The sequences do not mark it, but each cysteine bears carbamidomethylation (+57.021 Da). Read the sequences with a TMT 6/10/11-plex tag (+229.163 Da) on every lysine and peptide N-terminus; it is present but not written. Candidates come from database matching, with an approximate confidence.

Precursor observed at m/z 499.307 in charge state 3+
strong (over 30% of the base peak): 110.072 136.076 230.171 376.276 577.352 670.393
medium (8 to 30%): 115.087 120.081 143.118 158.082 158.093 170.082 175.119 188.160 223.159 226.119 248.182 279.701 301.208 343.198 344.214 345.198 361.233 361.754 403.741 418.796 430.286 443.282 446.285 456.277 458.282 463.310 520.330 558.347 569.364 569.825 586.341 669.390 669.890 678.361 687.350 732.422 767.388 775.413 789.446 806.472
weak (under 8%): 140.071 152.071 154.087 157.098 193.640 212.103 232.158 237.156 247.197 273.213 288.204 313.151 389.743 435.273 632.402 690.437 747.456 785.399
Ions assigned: {"intact tag": 230.17, "Imm-Y": 136.08, "y4": 577.35, "y1": 376.28, "b3-NH3": 569.36, "b5-NH3": 789.45, "b5 2+": 403.74, "y2-NH3": 446.29, "y3": 520.33, "y2": 463.31, "b5": 806.47, "b2-NH3": 456.28, "b4-NH3": 732.42, "b2 2+": 237.16, "b1 2+": 193.64, "y5": 690.44, "y6": 747.46, "y2 2+": 232.16}
Top candidate: RSLYGLGGSK [99%]
Modifications: only the fixed ones
Monoisotopic mass: 1494.8924 Da
Intensity explained: 42%
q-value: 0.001
Specificity: one end was not made by the enzyme

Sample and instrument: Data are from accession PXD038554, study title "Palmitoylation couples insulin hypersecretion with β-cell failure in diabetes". Source organism: Mus musculus. Sample conditions: material: pancreatic islets; extract: acyl-RAC palmitoylated protein enrichment. Digestion: trypsin. Measured on Q Exactive HF.